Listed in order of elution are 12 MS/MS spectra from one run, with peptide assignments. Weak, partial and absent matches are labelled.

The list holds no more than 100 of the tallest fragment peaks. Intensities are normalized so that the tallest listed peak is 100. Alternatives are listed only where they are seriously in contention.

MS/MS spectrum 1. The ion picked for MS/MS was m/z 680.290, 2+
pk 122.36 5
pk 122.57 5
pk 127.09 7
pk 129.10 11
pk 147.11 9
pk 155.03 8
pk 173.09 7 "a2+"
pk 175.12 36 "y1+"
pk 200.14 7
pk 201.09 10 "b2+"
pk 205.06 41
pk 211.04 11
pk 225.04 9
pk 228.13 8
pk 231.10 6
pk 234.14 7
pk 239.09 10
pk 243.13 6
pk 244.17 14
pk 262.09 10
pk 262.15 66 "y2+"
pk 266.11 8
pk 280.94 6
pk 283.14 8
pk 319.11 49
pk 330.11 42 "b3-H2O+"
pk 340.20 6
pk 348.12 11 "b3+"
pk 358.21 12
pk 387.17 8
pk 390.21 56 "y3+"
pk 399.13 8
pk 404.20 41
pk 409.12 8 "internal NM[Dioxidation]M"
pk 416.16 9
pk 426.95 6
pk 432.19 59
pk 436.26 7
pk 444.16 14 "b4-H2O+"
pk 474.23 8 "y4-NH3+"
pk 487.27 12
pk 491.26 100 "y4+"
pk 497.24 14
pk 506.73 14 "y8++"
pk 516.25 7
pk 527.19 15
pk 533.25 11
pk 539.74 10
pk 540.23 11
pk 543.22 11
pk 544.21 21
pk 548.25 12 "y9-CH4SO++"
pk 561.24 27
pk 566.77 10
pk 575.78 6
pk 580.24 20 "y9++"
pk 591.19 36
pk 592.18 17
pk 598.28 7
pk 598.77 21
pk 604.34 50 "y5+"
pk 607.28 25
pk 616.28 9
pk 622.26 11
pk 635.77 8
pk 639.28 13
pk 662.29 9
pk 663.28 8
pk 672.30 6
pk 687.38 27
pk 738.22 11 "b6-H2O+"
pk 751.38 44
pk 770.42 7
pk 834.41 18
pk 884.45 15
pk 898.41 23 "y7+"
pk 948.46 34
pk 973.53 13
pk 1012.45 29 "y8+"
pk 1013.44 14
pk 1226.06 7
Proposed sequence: EAM[Oxidation]NM[Dioxidation]MLTQSR (moderate); else EAM[Oxidation]NMM[Dioxidation]LTQSR (very low)
Too few site-determining ions to place the modification firmly.

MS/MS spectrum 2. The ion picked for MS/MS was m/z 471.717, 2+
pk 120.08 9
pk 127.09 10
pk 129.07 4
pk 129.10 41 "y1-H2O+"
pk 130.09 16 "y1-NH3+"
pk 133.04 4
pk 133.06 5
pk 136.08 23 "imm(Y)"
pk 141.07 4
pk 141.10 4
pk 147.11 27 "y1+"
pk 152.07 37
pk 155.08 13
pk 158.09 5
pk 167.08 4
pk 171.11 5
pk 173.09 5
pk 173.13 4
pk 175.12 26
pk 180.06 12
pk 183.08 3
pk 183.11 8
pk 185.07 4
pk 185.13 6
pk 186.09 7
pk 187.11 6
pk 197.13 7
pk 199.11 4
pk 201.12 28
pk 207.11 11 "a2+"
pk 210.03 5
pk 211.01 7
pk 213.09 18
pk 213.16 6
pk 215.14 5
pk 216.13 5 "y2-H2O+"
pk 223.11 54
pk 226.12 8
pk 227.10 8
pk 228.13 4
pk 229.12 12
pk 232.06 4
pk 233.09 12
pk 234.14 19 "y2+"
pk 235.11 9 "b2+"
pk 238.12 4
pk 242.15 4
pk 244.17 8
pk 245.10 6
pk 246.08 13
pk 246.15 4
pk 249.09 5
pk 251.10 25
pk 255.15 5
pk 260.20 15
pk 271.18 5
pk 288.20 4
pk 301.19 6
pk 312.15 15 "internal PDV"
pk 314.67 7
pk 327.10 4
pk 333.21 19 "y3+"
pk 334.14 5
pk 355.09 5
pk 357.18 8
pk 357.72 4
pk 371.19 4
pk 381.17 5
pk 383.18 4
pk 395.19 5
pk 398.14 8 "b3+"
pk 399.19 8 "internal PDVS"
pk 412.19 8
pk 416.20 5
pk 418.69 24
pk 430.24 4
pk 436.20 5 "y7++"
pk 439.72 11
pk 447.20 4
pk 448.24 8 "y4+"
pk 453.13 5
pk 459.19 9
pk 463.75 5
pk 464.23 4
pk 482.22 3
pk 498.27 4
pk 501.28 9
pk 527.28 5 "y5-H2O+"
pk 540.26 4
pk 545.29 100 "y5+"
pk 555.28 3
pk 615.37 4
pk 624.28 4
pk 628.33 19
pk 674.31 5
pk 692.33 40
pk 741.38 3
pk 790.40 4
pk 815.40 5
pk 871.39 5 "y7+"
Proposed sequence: AYM[Dioxidation]PDVSK (high)
Elemental formula: C40H63N9O15S
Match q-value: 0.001
Order not shown by the fragments: none

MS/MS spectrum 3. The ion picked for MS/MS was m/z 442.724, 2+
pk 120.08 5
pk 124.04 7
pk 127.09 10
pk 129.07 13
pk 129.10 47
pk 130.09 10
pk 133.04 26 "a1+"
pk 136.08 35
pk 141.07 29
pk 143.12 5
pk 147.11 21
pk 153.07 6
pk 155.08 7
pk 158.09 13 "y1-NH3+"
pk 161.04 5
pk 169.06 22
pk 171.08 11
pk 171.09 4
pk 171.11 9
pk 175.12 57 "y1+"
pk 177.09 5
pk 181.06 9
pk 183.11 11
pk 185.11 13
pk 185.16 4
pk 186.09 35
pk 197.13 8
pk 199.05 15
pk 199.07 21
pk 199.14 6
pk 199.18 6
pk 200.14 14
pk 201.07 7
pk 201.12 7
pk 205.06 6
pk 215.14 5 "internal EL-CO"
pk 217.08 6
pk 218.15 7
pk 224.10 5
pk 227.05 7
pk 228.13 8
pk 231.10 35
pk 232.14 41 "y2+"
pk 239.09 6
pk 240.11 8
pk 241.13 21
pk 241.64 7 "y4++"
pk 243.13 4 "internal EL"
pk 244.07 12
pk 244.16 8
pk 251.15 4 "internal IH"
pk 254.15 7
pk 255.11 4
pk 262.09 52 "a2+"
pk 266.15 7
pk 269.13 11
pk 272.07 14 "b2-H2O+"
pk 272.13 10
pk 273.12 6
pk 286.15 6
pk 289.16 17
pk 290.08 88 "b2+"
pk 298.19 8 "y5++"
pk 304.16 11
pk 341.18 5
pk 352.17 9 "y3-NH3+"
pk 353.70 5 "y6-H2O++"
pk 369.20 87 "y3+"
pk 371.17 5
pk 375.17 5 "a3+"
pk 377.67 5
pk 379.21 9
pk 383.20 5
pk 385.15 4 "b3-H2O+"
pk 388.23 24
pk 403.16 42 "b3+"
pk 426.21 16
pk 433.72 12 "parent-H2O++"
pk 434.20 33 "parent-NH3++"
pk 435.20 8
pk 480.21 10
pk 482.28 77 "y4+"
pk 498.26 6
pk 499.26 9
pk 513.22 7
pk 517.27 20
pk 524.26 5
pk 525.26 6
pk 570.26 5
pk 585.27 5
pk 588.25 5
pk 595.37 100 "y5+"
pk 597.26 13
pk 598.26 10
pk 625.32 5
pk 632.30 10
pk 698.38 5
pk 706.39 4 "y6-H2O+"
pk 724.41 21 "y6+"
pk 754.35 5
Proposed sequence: C[Carbamidomethyl]ELIHGR (very high)
Elemental formula: C36H61N13O11S
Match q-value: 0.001
Order not shown by the fragments: none

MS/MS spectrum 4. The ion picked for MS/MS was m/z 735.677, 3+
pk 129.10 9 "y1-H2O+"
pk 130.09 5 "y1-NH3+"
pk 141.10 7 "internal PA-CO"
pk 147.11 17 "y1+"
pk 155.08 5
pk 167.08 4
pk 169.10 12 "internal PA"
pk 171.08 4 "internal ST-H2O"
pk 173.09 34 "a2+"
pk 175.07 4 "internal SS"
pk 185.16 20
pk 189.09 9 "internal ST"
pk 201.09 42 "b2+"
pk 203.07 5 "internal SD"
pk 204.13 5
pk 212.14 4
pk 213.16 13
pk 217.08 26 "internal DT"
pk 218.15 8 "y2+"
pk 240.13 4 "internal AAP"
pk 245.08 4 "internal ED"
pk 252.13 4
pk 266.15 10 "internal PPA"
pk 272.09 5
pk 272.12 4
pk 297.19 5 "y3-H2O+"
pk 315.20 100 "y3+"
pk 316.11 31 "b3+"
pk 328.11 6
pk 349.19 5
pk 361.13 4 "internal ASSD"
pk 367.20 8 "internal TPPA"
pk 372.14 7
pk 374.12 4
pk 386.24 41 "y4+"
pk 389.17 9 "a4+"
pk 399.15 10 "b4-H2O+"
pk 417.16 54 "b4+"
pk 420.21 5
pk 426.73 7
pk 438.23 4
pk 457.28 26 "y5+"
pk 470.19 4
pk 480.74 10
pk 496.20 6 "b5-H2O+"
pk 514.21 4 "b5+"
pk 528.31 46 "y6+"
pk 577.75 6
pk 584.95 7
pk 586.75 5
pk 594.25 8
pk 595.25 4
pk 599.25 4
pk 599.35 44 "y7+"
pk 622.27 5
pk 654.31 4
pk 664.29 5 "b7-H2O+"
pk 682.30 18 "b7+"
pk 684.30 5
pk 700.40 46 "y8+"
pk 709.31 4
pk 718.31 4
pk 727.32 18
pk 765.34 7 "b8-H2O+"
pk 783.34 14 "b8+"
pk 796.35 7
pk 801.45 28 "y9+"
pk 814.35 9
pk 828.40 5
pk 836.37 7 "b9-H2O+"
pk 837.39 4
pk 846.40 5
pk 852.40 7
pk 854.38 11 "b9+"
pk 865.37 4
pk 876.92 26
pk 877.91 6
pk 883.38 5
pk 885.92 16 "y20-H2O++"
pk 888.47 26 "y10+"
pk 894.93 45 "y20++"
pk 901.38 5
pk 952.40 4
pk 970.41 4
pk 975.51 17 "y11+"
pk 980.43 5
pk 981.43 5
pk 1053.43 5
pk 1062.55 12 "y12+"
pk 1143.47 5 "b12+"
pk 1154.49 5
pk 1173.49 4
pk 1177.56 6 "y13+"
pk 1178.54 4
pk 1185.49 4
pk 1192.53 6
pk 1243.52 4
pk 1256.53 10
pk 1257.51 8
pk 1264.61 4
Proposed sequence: AEDTPPATASSDSSSTTAAAAPAK (very high)
Elemental formula: C89H145N25O40
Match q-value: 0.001
Order not shown by the fragments: A1-E2, P6-A7

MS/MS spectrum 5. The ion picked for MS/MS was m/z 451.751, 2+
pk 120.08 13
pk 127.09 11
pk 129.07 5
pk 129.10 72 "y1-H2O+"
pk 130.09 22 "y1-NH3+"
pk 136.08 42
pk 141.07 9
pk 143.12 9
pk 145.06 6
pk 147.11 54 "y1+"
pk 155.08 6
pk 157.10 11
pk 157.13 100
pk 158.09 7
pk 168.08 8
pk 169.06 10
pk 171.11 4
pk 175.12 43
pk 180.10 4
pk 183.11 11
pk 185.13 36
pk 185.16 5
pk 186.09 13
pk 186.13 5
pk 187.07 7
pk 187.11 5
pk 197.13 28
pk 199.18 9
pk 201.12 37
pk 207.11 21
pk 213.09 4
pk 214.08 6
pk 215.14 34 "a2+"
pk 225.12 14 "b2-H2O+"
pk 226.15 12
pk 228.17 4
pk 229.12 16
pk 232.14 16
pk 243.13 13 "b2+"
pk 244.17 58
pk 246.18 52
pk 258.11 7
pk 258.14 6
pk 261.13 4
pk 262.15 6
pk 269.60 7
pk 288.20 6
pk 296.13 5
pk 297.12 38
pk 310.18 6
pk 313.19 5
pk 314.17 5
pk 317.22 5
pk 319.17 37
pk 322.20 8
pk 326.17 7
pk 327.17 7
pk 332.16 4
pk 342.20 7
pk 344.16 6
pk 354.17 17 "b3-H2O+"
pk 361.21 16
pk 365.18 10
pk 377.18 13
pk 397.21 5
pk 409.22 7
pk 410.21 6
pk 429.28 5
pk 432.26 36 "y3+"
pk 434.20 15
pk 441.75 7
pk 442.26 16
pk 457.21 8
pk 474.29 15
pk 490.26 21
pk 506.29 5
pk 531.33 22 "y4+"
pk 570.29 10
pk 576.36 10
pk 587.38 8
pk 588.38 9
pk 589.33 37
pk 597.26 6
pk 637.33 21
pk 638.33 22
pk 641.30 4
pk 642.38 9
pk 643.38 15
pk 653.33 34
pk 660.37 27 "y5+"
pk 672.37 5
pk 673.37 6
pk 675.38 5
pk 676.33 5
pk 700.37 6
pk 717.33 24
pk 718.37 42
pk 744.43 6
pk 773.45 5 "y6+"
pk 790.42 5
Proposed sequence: ELEVERK (high)
Elemental formula: C38H67N11O14
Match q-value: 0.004
Order not shown by the fragments: E5-R6

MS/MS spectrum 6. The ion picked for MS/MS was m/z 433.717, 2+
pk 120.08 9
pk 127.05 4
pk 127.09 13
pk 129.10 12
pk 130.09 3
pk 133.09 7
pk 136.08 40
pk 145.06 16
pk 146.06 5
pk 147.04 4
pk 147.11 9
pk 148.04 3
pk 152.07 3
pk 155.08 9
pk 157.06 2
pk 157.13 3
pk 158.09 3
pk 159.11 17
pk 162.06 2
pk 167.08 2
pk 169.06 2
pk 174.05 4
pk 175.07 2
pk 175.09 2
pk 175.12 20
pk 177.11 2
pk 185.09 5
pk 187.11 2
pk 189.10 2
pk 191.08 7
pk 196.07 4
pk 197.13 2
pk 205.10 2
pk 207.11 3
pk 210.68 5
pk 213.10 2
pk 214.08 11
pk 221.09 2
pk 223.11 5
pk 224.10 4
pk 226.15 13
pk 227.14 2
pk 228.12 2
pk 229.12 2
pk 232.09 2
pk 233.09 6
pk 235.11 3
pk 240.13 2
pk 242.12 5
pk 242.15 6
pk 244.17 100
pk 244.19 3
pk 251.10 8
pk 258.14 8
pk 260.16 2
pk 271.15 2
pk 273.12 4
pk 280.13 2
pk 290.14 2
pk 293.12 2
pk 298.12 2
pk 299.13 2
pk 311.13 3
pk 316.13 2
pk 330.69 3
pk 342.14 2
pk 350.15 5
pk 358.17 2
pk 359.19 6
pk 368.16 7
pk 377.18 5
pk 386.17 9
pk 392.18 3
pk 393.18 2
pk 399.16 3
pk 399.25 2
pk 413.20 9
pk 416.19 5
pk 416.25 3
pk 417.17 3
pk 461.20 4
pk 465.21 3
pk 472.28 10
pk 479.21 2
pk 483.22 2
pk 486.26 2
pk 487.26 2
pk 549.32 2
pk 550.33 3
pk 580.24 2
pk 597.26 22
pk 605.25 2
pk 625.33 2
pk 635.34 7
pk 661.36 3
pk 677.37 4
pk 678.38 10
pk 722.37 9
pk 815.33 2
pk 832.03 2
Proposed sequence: unassigned

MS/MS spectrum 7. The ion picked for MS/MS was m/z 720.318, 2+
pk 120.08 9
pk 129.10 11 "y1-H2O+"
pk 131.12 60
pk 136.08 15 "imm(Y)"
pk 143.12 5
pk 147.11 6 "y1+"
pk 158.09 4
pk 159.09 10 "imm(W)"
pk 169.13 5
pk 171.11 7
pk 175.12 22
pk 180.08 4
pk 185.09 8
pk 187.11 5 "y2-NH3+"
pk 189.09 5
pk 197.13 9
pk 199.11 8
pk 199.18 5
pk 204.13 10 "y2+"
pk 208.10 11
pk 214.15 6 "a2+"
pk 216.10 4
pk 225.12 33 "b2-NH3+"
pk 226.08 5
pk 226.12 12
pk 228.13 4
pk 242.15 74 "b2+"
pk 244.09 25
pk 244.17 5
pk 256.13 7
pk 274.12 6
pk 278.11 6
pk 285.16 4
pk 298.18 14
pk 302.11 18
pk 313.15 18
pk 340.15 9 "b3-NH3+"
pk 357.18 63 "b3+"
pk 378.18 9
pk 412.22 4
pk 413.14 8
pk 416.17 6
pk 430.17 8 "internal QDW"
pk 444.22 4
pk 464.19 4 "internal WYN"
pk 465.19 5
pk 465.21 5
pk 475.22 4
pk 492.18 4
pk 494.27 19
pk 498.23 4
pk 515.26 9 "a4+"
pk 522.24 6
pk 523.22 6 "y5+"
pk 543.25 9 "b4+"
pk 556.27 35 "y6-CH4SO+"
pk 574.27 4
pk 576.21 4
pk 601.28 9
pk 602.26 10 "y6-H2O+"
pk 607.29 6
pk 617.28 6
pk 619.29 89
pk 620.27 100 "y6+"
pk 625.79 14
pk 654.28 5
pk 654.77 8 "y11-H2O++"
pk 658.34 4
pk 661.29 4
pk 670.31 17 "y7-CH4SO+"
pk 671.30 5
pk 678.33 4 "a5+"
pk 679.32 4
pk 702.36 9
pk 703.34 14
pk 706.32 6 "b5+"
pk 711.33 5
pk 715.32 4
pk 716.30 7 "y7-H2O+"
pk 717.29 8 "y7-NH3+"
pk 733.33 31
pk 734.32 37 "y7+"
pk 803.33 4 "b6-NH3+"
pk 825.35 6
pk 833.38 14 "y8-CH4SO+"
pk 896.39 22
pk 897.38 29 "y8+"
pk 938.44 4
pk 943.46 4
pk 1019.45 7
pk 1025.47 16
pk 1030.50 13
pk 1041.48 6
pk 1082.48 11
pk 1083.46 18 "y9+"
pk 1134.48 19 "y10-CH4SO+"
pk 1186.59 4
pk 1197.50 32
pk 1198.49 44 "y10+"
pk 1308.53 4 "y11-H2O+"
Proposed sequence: LQDWYNPGS[Formyl]M[Oxidation]GK (moderate); else LQDWYNP[Oxidation]GS[Formyl]MGK (very low)
Too few site-determining ions to place the modification firmly.
Species: Arabidopsis thaliana

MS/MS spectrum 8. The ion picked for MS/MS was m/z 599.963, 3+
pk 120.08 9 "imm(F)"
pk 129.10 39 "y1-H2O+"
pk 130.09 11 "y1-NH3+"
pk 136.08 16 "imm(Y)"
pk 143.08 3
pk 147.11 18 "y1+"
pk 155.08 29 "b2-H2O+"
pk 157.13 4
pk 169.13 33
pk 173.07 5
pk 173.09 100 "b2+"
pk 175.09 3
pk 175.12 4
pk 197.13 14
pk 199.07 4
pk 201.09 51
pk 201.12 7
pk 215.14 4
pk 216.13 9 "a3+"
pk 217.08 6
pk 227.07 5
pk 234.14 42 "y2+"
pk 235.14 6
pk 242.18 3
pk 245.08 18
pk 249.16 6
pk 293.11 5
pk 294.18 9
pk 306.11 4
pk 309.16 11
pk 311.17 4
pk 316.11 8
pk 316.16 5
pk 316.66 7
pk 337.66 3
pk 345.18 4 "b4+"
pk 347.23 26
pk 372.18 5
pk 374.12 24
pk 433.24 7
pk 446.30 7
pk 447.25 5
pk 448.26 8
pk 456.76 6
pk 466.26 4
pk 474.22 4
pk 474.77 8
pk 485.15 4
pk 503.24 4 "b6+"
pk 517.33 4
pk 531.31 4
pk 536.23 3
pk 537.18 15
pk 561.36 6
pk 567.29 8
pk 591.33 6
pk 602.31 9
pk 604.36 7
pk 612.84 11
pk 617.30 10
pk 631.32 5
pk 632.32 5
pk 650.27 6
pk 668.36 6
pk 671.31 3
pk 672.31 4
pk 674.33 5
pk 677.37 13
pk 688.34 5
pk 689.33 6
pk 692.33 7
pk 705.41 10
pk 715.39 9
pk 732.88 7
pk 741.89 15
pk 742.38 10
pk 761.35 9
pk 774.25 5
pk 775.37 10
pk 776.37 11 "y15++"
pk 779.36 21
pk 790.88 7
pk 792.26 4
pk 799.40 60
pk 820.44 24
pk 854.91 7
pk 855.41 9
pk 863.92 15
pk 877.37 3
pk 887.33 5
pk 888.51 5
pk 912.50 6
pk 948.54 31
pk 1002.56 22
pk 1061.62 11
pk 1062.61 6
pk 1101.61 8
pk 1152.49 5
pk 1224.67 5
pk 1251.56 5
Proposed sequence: ATATSASLFSTVSSSYSK selected as M+3 (very low)

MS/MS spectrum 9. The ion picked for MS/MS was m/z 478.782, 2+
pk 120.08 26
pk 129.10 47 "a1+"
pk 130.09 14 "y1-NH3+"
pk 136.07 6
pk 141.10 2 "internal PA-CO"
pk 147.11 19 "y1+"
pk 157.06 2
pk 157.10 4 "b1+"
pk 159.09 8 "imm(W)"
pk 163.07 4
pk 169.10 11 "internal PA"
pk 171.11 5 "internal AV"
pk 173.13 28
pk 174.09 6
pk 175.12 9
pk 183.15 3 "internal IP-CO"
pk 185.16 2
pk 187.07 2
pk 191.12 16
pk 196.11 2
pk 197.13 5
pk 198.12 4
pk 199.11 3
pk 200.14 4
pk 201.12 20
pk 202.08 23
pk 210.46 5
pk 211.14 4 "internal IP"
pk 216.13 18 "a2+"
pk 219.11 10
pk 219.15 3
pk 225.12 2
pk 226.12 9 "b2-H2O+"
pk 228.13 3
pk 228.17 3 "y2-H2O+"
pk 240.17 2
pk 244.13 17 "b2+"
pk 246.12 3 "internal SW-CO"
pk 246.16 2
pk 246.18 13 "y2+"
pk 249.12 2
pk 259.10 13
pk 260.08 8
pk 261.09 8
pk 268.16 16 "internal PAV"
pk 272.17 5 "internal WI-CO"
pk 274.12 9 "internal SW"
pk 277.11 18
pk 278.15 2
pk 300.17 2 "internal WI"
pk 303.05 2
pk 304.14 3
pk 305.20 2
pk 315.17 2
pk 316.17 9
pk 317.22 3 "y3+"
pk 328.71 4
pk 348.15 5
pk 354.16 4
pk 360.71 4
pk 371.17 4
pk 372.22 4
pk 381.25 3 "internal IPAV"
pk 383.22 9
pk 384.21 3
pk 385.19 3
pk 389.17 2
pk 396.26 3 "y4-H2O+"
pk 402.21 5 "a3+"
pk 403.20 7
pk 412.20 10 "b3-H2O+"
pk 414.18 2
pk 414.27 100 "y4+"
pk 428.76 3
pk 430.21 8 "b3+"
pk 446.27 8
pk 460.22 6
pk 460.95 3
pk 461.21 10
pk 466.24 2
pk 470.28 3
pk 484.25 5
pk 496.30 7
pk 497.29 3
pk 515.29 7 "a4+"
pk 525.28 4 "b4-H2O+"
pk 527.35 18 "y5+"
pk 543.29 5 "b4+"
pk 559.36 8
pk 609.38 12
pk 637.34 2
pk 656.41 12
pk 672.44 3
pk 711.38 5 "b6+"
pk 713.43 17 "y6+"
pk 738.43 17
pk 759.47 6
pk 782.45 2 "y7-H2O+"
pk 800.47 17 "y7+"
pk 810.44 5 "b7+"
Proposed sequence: [Formyl]-KSWIPAVK (moderate); else K[Formyl]SWIPAVK (very low)
Too few site-determining ions to place the modification firmly.

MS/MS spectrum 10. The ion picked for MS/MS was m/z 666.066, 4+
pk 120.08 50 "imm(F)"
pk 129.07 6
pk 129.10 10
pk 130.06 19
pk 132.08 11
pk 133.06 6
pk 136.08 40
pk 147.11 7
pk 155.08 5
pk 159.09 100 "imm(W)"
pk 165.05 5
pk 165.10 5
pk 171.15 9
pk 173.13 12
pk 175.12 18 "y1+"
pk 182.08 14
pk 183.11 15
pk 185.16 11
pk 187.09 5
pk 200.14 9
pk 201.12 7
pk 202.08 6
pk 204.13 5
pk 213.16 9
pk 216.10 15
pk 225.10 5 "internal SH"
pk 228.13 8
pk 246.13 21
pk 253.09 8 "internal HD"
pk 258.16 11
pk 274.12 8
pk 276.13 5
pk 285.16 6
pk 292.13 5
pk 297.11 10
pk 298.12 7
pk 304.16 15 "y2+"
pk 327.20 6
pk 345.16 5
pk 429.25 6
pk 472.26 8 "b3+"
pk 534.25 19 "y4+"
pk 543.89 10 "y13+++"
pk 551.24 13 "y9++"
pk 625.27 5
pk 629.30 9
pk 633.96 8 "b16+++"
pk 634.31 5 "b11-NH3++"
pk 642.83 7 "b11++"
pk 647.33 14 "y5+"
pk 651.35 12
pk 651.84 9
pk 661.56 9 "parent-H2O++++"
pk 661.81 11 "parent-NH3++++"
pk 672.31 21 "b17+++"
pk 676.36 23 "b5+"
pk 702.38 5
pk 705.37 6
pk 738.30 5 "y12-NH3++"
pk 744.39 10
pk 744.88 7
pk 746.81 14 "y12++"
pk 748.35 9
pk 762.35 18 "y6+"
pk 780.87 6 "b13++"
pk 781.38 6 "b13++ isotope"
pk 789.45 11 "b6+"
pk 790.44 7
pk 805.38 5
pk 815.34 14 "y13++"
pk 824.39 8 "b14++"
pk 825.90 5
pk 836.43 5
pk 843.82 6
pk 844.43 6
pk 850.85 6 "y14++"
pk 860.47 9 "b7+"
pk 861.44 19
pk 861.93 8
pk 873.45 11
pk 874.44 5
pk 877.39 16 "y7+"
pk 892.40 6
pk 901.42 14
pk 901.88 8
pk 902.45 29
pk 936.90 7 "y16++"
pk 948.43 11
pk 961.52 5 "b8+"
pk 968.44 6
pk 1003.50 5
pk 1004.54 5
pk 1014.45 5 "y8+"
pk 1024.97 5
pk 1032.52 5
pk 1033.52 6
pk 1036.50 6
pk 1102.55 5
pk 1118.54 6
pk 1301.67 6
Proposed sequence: RIW[Oxidation]FGIATAHDFESHDDITEER (moderate)

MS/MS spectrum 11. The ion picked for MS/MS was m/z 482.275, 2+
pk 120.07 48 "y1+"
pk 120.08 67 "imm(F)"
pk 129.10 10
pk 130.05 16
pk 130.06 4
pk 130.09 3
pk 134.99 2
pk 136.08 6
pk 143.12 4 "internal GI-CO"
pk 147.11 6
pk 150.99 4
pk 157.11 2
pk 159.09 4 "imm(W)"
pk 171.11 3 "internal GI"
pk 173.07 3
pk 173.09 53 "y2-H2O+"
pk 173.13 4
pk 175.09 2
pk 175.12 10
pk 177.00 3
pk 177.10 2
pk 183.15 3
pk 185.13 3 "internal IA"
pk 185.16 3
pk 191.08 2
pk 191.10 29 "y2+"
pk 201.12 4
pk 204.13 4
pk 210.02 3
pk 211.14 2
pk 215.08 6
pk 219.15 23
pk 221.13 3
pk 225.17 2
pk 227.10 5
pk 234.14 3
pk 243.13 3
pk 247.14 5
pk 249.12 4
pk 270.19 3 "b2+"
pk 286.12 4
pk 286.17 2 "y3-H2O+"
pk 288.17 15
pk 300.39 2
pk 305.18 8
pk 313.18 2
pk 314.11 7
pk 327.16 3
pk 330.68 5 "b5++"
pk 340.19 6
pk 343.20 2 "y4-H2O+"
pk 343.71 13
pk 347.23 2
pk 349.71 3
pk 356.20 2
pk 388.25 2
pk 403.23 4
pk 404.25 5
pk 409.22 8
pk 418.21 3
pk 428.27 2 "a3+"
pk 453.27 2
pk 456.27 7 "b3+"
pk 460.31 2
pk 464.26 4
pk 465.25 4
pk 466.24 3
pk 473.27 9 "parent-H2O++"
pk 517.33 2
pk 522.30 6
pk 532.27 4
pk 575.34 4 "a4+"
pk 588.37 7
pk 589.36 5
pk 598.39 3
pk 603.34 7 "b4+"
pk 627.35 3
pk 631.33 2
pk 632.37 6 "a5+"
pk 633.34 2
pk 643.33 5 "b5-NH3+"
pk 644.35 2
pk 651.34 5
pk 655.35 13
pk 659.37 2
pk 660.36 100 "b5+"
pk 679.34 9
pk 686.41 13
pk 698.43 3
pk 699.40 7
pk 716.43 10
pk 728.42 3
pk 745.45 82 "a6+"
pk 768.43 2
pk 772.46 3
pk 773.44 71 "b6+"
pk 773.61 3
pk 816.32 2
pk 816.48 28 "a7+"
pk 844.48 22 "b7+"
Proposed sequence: RIWFGIAT (very high)
Elemental formula: C47H70N12O10
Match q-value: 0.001
Order not shown by the fragments: R1-I2

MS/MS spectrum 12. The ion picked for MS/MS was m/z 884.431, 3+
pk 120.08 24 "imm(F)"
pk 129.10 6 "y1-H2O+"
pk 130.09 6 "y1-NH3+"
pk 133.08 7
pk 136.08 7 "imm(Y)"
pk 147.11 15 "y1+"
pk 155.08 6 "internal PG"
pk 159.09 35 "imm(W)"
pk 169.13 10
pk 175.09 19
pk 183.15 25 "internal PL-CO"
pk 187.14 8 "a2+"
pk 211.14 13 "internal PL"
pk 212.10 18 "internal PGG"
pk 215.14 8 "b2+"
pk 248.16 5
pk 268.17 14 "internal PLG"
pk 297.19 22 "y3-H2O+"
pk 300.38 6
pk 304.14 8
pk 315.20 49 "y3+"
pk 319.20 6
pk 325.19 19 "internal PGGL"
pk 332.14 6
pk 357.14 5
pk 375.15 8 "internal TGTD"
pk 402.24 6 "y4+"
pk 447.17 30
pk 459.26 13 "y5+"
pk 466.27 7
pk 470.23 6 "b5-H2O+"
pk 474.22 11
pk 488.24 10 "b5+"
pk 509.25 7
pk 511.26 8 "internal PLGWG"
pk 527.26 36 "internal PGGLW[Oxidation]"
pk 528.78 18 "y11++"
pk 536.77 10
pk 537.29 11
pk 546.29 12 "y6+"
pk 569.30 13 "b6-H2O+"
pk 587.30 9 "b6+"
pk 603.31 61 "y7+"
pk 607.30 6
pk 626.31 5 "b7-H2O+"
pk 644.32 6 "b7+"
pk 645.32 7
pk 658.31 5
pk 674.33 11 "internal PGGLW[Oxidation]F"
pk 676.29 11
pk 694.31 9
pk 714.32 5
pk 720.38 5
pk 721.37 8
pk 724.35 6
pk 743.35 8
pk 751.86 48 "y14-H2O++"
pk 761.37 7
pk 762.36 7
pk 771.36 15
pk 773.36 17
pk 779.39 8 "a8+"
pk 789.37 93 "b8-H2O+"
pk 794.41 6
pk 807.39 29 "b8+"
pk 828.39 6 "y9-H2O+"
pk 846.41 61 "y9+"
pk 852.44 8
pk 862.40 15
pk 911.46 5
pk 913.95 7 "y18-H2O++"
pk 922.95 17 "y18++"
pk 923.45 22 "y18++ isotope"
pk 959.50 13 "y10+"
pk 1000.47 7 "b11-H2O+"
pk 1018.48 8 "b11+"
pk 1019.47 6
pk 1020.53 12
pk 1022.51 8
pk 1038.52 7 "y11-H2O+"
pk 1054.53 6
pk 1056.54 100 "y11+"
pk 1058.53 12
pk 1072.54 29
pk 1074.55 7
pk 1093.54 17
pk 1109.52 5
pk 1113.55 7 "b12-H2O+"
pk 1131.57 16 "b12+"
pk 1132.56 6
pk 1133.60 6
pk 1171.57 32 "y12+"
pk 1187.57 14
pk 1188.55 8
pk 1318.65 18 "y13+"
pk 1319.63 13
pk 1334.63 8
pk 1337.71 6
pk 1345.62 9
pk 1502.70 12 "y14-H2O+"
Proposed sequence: LTGTDVGYPGGLW[Oxidation]FDPLGWGSGSPAK (moderate)

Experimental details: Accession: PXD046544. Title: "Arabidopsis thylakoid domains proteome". The sample under study is from Arabidopsis thaliana. Experimental condition: strain: Col-0; genotype: wild type; material: thylakoid grana fraction. The peptides come from proteins digested with trypsin. Instrument = Q Exactive; fragmentation = HCD.